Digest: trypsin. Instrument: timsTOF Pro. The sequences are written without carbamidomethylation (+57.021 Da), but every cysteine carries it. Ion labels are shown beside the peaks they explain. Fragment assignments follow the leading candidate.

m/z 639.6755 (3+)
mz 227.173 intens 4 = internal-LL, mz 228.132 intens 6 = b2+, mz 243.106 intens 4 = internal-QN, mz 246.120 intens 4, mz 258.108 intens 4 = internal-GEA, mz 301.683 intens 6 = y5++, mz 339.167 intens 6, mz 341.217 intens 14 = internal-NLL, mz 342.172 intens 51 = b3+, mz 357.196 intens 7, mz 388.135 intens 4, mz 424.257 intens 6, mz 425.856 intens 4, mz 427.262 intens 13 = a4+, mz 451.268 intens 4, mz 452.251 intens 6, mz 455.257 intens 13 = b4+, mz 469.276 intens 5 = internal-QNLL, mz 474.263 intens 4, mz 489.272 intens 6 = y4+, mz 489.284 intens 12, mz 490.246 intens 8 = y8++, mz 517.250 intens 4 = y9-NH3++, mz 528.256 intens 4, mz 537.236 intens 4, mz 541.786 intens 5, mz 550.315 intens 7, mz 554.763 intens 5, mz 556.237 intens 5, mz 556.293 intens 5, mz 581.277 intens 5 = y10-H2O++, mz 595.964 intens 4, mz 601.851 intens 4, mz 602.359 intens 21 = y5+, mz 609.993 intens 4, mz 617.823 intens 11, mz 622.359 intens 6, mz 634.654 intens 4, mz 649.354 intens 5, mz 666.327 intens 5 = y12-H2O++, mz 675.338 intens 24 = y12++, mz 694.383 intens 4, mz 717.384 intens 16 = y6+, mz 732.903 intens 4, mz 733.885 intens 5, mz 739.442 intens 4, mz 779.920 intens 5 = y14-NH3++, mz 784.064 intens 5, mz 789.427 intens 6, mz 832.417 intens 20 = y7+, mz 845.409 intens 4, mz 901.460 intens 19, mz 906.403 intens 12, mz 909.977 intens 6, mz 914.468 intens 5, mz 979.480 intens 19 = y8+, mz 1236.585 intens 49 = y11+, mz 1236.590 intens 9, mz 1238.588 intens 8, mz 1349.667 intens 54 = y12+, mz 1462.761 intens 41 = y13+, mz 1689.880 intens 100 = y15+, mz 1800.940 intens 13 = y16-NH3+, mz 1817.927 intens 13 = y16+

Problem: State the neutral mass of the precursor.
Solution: It is 1916.005 Da, since (m/z − 1.00728) × 3 gives that value.

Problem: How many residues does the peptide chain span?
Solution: It has 17 residues.

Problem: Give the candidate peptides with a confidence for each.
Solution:
  VQNLLIGEAFDDLREGK (high, 99%)

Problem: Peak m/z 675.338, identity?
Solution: The peak at m/z 675.338 is y12++: the last 12 residues (IGEAFDDLREGK), charge 2+.

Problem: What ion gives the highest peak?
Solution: The ion at m/z 1689.880 is y15+, corresponding to the last 15 residues (NLLIGEAFDDLREGK), charge 1+.

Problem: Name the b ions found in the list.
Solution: b2, b3 and b4.